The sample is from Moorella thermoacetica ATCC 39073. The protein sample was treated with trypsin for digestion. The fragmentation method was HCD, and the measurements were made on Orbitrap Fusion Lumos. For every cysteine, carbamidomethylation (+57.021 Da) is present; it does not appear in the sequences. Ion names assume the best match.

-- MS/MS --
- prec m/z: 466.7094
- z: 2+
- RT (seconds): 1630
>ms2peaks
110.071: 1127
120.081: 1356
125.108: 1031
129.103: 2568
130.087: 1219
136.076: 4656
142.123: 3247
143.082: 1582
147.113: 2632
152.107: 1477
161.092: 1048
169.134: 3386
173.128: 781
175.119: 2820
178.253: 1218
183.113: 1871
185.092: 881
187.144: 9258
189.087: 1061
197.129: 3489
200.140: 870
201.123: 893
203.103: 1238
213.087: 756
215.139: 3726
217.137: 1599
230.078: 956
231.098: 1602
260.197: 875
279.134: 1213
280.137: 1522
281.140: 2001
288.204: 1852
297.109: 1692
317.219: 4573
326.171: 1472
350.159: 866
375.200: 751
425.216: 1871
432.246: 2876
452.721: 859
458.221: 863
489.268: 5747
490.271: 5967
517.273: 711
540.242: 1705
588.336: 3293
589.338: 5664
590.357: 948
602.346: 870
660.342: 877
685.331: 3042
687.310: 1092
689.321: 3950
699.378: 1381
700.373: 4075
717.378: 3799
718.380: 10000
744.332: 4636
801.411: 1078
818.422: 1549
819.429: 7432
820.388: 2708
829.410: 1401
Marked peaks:
- Imm-F, 120.081
- Imm-Y, 136.076
- a2, 161.092
- y1, 175.119
- b2, 189.087
- y3, 425.216
- y4, 540.242
- y5, 687.310
- y6, 744.332
Peptide: STGFDYSR - 0.80; alternatively other - 0.20
Precursor neutral mass: 931.404 Da